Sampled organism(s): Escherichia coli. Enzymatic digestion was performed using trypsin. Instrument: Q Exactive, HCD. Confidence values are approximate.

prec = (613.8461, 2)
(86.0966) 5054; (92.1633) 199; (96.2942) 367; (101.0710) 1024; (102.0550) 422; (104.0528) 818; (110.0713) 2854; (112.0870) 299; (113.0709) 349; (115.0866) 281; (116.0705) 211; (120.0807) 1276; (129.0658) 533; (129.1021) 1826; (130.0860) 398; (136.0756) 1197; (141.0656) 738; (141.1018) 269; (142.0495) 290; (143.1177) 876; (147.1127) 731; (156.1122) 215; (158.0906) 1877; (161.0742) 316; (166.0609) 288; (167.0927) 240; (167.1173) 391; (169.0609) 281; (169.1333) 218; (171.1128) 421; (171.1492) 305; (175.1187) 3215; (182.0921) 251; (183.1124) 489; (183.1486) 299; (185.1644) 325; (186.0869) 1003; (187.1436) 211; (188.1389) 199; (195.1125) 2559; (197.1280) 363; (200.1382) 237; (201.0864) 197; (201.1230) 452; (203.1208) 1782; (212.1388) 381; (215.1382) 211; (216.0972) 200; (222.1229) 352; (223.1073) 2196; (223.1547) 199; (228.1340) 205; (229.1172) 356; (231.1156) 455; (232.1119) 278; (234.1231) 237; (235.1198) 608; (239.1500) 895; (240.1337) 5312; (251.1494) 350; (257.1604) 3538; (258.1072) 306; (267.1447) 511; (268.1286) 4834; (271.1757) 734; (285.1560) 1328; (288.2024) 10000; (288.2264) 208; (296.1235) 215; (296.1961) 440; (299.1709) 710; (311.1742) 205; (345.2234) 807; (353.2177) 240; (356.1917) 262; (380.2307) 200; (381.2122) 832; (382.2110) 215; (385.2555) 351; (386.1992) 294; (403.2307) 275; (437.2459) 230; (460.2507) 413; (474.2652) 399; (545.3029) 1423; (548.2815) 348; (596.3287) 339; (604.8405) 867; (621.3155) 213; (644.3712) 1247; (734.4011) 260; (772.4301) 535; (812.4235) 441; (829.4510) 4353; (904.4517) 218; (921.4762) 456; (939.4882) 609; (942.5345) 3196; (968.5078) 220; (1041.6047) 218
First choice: [Carbamidomethyl]-QVIGQVAADLR
Match confidence: 55%
Annotation: 86.0966 = immonium L/I, 101.0710 = immonium Q, 112.0870 = immonium R-NH3, 143.1177 = internal-IG-CO, 158.0906 = a1, 171.1128 = internal-IG, 175.1187 = y1, 186.0869 = b1, 200.1382 = internal-QV-CO, 201.1230 = internal-DL-CO, 228.1340 = internal-QV, 229.1172 = internal-DL, 257.1604 = a2, 258.1072 = internal-AAD, 267.1447 = b2-H2O, 268.1286 = b2-NH3, 271.1757 = y2-NH3, 285.1560 = b2, 288.2024 = y2, 299.1709 = internal-IGQ, 356.1917 = internal-GQVA, 380.2307 = b3-H2O, 381.2122 = b3-NH3, 386.1992 = y3-NH3, 403.2307 = y3, 437.2459 = b4-H2O, 474.2652 = y4, 545.3029 = y5, 604.8405 = parent-H2O^2+, 644.3712 = y6, 772.4301 = y7, 812.4235 = y8-NH3, 829.4510 = y8, 921.4762 = b9-H2O, 939.4882 = b9, 942.5345 = y9, 1041.6047 = y10